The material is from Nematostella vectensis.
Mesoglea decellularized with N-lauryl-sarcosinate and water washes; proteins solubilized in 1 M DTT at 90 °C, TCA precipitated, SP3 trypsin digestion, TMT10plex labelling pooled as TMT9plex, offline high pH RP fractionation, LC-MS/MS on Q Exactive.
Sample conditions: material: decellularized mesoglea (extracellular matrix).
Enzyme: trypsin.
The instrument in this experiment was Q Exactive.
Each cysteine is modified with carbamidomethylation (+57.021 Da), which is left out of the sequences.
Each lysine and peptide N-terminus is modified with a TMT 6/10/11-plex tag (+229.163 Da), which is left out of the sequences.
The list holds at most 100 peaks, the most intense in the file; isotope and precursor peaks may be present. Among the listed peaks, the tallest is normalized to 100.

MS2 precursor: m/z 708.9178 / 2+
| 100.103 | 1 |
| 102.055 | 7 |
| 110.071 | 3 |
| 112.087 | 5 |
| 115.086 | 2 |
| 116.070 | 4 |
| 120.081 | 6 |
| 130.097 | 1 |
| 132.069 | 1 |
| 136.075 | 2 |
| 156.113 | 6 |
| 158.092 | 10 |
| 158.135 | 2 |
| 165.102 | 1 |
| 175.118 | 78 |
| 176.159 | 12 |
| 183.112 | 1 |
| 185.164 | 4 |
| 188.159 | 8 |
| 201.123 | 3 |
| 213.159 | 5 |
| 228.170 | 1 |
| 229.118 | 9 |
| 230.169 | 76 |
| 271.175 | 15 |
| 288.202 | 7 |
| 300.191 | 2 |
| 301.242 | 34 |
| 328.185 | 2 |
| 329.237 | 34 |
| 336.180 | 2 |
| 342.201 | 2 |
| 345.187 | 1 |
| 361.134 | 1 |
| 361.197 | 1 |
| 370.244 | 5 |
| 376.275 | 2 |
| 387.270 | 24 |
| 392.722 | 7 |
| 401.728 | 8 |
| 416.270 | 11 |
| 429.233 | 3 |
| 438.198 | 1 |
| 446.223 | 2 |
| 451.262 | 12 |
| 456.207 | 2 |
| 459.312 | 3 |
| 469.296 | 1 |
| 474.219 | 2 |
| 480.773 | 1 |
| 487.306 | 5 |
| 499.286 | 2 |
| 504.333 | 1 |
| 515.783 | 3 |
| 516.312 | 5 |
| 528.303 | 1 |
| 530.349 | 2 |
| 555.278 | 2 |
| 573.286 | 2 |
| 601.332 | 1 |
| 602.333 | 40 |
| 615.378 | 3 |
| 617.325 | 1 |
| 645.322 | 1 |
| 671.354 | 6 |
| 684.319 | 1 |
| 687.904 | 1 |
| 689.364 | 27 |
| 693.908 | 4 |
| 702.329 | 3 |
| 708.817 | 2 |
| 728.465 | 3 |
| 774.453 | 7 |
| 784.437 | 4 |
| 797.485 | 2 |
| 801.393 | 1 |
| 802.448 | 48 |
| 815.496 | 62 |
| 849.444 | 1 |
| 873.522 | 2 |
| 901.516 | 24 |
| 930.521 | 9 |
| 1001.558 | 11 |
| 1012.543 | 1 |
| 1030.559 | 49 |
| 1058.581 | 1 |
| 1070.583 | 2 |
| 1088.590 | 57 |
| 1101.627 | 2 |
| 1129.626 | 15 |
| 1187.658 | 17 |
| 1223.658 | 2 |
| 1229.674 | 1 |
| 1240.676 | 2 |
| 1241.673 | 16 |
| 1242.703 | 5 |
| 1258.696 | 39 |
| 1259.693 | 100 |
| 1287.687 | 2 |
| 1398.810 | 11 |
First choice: VSADSLVEVLR
Chance of being right: 0.99
Not ruled out: -
Chemical formula: C59[13C]4H110N15[15N]O20 | Intensity explained: 70%
Assignments: 175.118 -> y(1) | 230.169 -> tag ion | 815.496 -> y(7) | 1088.590 -> y(10) | 1030.559 -> b(8) | 802.448 -> b(6) | 602.333 -> b(4) | 329.237 -> b(1) | 301.242 -> a(1) | 689.364 -> b(5) | 387.270 -> y(3) | 901.516 -> b(7) | 271.175 -> y(2)-NH3 | 1129.626 -> b(9) | 416.270 -> b(2) | 1001.558 -> y(9) | 158.092 -> y(1)-NH3 | 930.521 -> y(8) | 229.118 -> internal VE | 102.055 -> imm E | 288.202 -> y(2) | 774.453 -> a(6) | 671.354 -> b(5)-H2O | 1242.703 -> b(10) | 112.087 -> imm R-NH3 | 487.306 -> b(3) | 213.159 -> internal LV | 370.244 -> y(3)-NH3 | 516.312 -> y(4) | 185.164 -> internal LV-CO | 784.437 -> b(6)-H2O | 615.378 -> y(5) | 201.123 -> internal SL | 429.233 -> internal SLVE | 459.312 -> a(3) | 728.465 -> y(6) | 1070.583 -> y(10)-H2O | 300.191 -> internal SLV | 873.522 -> a(7) | 1101.627 -> a(9) | 328.185 -> internal VEV | 342.201 -> internal LVE | 797.485 -> y(7)-H2O | 499.286 -> y(4)-NH3 | 1012.543 -> b(8)-H2O | 361.134 -> internal SADS | 469.296 -> b(3)-H2O | 183.112 -> internal SL-H2O